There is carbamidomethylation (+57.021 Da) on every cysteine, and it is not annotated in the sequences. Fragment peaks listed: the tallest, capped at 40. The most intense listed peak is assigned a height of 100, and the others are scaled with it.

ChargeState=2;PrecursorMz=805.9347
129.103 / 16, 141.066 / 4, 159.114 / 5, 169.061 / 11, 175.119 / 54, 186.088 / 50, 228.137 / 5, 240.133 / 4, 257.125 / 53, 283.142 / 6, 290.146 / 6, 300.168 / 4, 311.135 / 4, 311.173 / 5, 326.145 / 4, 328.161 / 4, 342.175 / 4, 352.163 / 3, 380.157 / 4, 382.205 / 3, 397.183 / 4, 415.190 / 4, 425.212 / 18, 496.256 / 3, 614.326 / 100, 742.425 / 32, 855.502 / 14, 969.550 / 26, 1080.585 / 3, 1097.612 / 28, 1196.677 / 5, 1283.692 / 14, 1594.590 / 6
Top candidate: ANAASVQNIKPQVDR - 99%
Mods: none
Theoretical neutral mass: 1609.8536 Da
Matched intensity: 85%
Cleavages seen: 11 of 14
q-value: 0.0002
From protein: Adenosylhomocysteinase (SMACR_03032, A0A8S8ZTV9)
Species: Sordaria macrospora
Order taken from the database: A1-N2, P11-V13
Peaks accounted for: y5 = 614.326 | y1 = 175.119 | b3 = 257.125 | b2 = 186.088 | y6 = 742.425 | y9 = 1097.612 | y8 = 969.550 | y7 = 855.502 | y11 = 1283.692 | b2-NH3 = 169.061 | y2 = 290.146 | y10 = 1196.677 | int(VQ) = 228.137 | b4-NH3 = 311.135 | b5 = 415.190 | a4 = 300.168 | b4 = 328.161 | b5-H2O = 397.183 | int(VQN) = 342.175 | b6-H2O = 496.256 | y9-NH3 = 1080.585

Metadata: Derived from Sordaria macrospora. Cleavage enzyme: trypsin. Acquisition was done on Q Exactive HF. Processing: isotope clusters collapsed and converted to charge 1; other peaks left as measured.